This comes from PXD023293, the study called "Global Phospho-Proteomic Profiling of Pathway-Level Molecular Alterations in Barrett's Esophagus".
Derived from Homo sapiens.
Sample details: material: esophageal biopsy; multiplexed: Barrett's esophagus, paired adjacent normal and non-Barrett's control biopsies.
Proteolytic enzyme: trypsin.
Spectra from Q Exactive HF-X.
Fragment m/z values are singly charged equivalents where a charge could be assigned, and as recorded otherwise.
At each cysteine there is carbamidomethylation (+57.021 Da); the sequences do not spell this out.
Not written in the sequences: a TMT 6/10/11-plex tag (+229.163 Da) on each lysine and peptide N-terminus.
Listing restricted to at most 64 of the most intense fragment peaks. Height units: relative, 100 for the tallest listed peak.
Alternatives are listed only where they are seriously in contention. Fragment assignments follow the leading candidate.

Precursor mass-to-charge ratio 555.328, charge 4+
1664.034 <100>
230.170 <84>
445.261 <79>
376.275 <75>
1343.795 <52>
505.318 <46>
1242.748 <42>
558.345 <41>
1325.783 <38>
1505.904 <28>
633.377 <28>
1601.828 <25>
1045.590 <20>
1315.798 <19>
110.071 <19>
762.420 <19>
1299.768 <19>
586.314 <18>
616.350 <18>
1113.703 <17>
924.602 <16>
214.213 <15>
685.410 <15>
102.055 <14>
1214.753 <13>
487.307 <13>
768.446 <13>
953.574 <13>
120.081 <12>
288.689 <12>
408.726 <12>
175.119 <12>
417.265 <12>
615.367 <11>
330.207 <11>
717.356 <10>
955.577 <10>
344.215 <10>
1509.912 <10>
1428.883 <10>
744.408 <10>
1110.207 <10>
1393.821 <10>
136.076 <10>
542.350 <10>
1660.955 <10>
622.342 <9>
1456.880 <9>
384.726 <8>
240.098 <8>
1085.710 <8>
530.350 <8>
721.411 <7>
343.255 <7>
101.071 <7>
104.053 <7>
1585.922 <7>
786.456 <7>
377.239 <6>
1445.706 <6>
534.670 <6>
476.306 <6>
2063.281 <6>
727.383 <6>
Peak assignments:
| m/z | ion |
|---|---|
| 101.071 | immonium Q |
| 102.055 | immonium E |
| 230.170 | tag ion |
| 344.215 | b(1)+ |
| 376.275 | y(1)+ |
| 417.265 | a(2)+ |
| 445.261 | b(2)+ |
| 487.307 | y(2)-H2O+ |
| 505.318 | y(2)+ |
| 530.350 | a(3)+ |
| 558.345 | b(3)+ |
| 615.367 | y(3)-H2O+ |
| 616.350 | y(3)-NH3+ |
| 633.377 | y(3)+ |
| 685.410 | internal-PTKE |
| 744.408 | y(4)-H2O+ |
| 762.420 | y(4)+ |
| 786.456 | internal-PTKET |
| 1085.710 | a(6)+ |
| 1113.703 | b(6)+ |
| 1214.753 | a(7)+ |
| 1242.748 | b(7)+ |
| 1315.798 | a(8)+ |
| 1325.783 | b(8)-H2O+ |
| 1343.795 | b(8)+ |
| 1428.883 | a(9)+ |
| 1456.880 | b(9)+ |
| 1585.922 | b(10)+ |
| 1660.955 | y(10)+ |
Possible sequences:
#1 NTLPTKETIEQEK	0.99
Mods: only the fixed ones | Cleavages seen: 10 of 12 | Organism: Homo sapiens | Precursor neutral mass: 2217.283 Da